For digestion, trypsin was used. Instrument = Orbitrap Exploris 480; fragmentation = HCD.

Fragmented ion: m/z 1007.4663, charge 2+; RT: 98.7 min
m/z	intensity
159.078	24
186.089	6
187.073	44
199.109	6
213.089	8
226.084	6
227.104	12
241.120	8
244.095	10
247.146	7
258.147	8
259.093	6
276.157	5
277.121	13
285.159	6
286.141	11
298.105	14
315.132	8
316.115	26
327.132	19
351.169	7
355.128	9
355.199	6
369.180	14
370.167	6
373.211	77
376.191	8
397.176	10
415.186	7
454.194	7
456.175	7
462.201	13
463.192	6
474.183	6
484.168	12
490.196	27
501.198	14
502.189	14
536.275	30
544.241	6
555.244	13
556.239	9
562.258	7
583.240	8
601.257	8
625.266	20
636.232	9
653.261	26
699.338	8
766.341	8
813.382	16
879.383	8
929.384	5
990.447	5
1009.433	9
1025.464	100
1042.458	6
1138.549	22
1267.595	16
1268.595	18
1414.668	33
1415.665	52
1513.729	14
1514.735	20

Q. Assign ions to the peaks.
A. 159.078 -> a2, 186.089 -> int(NA), 187.073 -> b2, 199.109 -> int(PE-CO), 213.089 -> int(PD), 226.084 -> int(EN-H2O), 227.104 -> int(PE), 244.095 -> int(EN), 247.146 -> int(VF), 258.147 -> y2-H2O, 259.093 -> int(EE), 276.157 -> y2, 277.121 -> int(FE), 285.159 -> int(NAV), 298.105 -> b3-H2O, 315.132 -> int(ENA), 316.115 -> b3, 327.132 -> int(PDN), 355.199 -> y3-H2O, 373.211 -> y3, 376.191 -> int(VFE), 484.168 -> b5-NH3, 490.196 -> int(PDNY), 501.198 -> b5, 536.275 -> y4, 583.240 -> b6-NH3, 653.261 -> int(PDNYY), 699.338 -> y5, 813.382 -> y6, 1025.464 -> y8, 1138.549 -> y9, 1267.595 -> y10, 1268.595 -> y10+i, 1414.668 -> y11, 1415.665 -> y11+i, 1513.729 -> y12, 1514.735 -> y12+i

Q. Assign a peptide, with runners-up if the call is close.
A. GEENAVFEIPDNYYPEK - confident

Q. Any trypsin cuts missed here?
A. There are none.

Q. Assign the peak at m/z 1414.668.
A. m/z: 1414.668 | Ion: y11 | Description: the last 11 residues (FEIPDNYYPEK), charge 1+

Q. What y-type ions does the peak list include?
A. y2, y3, y4, y5, y6, y8, y9, y10, y11 and y12.

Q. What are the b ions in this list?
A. b2, b3 and b5.